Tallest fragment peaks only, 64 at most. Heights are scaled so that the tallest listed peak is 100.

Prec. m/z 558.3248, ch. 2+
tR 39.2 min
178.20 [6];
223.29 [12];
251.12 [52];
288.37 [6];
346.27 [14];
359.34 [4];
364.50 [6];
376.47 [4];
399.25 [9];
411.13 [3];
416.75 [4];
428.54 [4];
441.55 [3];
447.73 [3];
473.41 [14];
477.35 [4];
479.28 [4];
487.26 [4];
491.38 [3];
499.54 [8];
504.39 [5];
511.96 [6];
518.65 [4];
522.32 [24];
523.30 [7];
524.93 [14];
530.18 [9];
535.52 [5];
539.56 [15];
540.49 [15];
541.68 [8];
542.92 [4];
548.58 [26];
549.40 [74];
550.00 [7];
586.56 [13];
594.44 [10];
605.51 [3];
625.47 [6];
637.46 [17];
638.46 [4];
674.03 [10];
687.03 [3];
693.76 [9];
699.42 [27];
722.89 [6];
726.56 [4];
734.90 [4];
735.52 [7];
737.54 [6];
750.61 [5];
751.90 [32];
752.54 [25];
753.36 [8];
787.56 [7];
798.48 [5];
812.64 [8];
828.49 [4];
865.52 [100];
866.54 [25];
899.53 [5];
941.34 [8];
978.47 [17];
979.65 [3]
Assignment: TDTVILNAIR [0.99]
Mods: none
Elemental formula: C48H86N14O16
Share of listed intensity explained: 24%
Backbone bonds with an ion: 8 of 9
Measured neutral mass: 1114.635 Da
Marked peaks:
  288.37 y2
  359.34 y3
  399.25 b4-H2O
  473.41 y4
  530.18 b5
  549.40 precursor-H2O++
  586.56 y5
  625.47 b6-H2O
  699.42 y6
  798.48 y7
  828.49 b8
  899.53 y8
  941.34 b9

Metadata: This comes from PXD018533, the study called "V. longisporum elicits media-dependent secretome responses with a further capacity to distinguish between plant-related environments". In terms of species, the sample is from Verticillium longisporum. Recorded for this sample: strain: Vl43; material: culture supernatant (exoproteome); medium: simulated xylem medium; time: 4 days in test medium after 4 days pre-culture. The digest was prepared with trypsin. Tandem mass spectra were obtained on LTQ Orbitrap Velos by means of CID fragmentation. Low-resolution MS/MS; allow 0.5 m/z on fragment masses.